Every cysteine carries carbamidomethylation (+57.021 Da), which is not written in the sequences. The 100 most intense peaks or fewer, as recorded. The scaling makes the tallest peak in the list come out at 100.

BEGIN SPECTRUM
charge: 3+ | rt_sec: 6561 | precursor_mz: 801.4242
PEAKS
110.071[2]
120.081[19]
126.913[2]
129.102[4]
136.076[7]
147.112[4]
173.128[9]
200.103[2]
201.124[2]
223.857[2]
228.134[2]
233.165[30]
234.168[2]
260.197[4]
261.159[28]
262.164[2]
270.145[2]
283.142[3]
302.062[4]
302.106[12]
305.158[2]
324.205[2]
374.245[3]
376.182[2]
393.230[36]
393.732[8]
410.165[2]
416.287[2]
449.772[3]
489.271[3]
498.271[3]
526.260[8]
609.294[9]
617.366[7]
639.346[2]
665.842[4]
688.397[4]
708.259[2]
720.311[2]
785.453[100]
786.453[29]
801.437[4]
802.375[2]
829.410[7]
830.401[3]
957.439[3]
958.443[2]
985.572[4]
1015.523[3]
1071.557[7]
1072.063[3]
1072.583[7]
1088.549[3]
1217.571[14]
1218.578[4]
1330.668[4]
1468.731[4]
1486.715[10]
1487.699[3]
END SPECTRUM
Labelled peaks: 110.071 (imm. H), 120.081 (imm. F), 129.102 (y1-H2O), 147.112 (y1), 173.128 (int IS-CO), 201.124 (int IS), 233.165 (a2), 234.168 (a2 13C), 260.197 (y2), 261.159 (b2), 262.164 (b2 13C), 374.245 (b3), 393.230 (y8^2+), 393.732 (y8^2+ 13C), 416.287 (y4), 449.772 (y9^2+), 489.271 (b4), 526.260 (int PASNGV), 609.294 (b10^2+), 617.366 (y6), 665.842 (b11^2+), 688.397 (y7), 785.453 (y8), 786.453 (y8 13C), 985.572 (y10), 1071.557 (y20^2+), 1072.063 (y20^2+ 13C), 1088.549 (b9), 1217.571 (b10), 1218.578 (b10 13C), 1330.668 (b11), 1486.715 (b13-H2O)
Likeliest peptide: LFLDISDHFELSSLPASNGVLK - 99%
Modifications: none
Theoretical neutral mass: 2401.2529 Da
Error: -0.9 ppm
Bonds covered: 14 of 21
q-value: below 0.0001
Measured neutral mass: 2401.251 Da
Order taken from the database: L1-F2, I5-F9, S17-N18, G19-V20

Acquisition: The sample analysed here came from Arabidopsis thaliana. Experimental condition: strain: Columbia-0; genotype: wild type. The proteins had been digested by trypsin. Instrument used: Q Exactive HF. Fragmentation used: HCD.